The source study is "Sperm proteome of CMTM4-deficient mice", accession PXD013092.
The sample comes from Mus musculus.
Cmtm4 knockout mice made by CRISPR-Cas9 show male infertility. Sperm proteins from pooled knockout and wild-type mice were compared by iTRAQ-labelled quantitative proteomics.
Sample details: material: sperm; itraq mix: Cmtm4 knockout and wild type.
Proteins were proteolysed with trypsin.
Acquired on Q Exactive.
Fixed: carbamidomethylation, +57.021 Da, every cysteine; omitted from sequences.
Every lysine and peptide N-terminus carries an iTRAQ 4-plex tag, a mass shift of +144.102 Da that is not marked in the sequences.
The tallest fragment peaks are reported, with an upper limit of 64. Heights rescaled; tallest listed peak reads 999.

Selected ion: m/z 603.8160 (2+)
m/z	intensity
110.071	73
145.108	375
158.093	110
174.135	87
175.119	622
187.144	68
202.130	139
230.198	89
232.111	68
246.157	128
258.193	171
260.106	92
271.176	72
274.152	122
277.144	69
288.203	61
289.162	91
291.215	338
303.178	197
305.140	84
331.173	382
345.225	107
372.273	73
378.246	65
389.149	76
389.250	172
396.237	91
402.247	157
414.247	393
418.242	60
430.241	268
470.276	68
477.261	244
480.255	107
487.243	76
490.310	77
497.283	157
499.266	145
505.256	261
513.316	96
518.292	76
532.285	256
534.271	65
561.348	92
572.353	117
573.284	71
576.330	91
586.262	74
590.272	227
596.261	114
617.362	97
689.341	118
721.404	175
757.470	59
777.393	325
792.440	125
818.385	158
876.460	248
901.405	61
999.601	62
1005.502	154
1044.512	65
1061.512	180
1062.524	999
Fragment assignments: 175.119 [y1 +R], 288.203 [y2 +I], 389.250 [y3 +T], 518.292 [y4 +E], 617.362 [y5 +V], 777.393 [y6 +C], 876.460 [y7 +V], 1005.502 [y8 +E], 202.130 [b1 +G], 331.173 [b2 +E], 430.241 [b3 +V], 590.272 [b4 +C], 689.341 [b5 +V], 818.385 [b6 +E], 158.093 [y1-NH3], 271.176 [y2-NH3], 174.135 [a1], 303.178 [a2], 402.247 [a3], 389.149 [int(EVC)], 145.108 [whole tag]
Top candidate: GEVCVETIR, almost certain, 99%
Modifications: only the fixed ones; Molecular formula: C47[13C]3H87N14[15N]O17S; Monoisotopic mass: 1205.6196 Da; Intensity explained: 41%; Backbone bonds with an ion: 8 of 8; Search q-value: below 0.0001